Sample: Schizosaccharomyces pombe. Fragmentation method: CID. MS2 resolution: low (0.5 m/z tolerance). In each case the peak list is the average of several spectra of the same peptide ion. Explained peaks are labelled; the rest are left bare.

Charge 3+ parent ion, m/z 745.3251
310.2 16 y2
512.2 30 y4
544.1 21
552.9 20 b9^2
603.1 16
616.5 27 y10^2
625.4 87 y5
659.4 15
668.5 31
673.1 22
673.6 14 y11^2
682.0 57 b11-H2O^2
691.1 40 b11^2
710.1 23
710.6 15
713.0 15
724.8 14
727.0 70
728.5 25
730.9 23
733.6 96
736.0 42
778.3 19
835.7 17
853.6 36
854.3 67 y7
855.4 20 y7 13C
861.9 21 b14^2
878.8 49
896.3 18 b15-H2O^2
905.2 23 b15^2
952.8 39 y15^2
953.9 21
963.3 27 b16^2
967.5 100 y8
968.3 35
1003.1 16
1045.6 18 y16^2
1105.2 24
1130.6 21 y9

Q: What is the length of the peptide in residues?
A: Number of residues: 18.

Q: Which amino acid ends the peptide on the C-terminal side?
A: Lysine [K].

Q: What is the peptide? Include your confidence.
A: GSWNFHC(+57.02)NTYLDNLSDYK
Match probability: 99%

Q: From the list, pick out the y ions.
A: y2, y4, y5, y7, y8, y9, y10, y11, y15 and y16.

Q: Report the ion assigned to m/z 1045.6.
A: For m/z 1045.6, the assignment is y16^2: the last 16 residues (WNFHCNTYLDNLSDYK), charge 2+.

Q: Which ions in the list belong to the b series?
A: b9, b11, b14, b15 and b16.